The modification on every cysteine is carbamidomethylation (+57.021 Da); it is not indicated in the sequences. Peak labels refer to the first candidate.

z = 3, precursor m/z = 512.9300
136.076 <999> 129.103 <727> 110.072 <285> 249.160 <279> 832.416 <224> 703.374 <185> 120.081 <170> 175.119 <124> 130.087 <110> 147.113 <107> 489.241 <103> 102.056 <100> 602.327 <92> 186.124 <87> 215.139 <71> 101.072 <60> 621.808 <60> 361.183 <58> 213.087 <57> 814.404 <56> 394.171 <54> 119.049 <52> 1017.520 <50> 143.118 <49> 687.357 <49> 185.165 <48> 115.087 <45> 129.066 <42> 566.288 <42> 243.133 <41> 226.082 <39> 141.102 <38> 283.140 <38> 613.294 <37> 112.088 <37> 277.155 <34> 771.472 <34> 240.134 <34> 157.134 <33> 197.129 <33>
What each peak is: 361.18 = y3 +RAD, 489.24 = y4 +Q, 602.33 = y5 +L, 703.37 = y6 +T, 832.42 = y7 +E, 566.29 = y10^2+ +NGK, 687.36 = y12^2+ +LE, 277.16 = b2 +YL, 814.40 = y7-H2O, 621.81 = y11-H2O^2+, 249.16 = a2, 186.12 = GK internal, 197.13 = TL-H2O internal, 215.14 = TL internal, 243.13 = LE internal, 101.07 = Q immonium, 102.06 = E immonium, 112.09 = R-NH3 immonium, 136.08 = Y immonium
Shortlist:
* YLENGKETLQRAD (fairly high)
Mods: none; Molecular formula: C65H105N19O24; Theoretical neutral mass: 1535.7580 Da; Mass error: +6.6 ppm; Intensity explained: 55%; Bond coverage: 8 of 12; Observed mass: 1535.768 Da

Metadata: Sample from Homo sapiens. Fragmentation mode: HCD.